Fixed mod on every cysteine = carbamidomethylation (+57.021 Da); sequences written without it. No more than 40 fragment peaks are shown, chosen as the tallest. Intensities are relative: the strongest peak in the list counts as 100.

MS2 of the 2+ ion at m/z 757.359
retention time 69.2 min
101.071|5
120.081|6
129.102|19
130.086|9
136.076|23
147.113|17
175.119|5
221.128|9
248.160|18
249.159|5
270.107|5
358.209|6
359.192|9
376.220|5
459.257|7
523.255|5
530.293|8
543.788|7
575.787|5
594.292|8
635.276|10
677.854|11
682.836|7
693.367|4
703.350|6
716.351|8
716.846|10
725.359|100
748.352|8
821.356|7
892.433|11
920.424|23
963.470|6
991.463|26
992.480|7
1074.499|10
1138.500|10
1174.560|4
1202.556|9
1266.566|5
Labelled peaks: 147.113 = y1, 248.160 = y2, 376.220 = y3, 523.255 = y4, 594.292 = y5, 693.367 = y6, 575.787 = y9++, 635.276 = b5, 821.356 = b6, 920.424 = b7, 991.463 = b8, 1138.500 = b9, 1266.566 = b10, 129.102 = y1-H2O, 130.086 = y1-NH3, 358.209 = y3-H2O, 359.192 = y3-NH3, 459.257 = y4-CH4SO, 530.293 = y5-CH4SO, 543.788 = y9-CH4SO++, 1074.499 = b9-CH4SO, 1202.556 = b10-CH4SO, 221.128 = a2, 892.433 = a7, 963.470 = a8, 725.359 = parent-CH4SO++, 748.352 = parent-H2O++, 101.071 = immonium Q, 120.081 = immonium F
Matches:
* TFDRDWVAM(ox)QTK: 0.99
Modifications: oxidation on M9 | Molecular formula: C66H100N18O21S | Theoretical neutral mass: 1512.7031 Da | Cleavages seen: 8 of 11 | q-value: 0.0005 | Taxon: Mus musculus | Measured neutral mass: 1512.703 Da | Order not fixed by the main ion series: T1-D3, R4-D5

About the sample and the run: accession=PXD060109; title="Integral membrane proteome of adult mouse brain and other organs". The sample derives from Mus musculus. Membrane preparations extracted with 100 mM Na2CO3 pH 11, pellets solubilized in ComplexioLyte91, short SDS-PAGE, in-gel tryptic digestion; nanoLC C18 reversed-phase, LTQ Orbitrap XL (also Q Exactive HF-X), label-free quantification. The protein sample was treated with trypsin for digestion.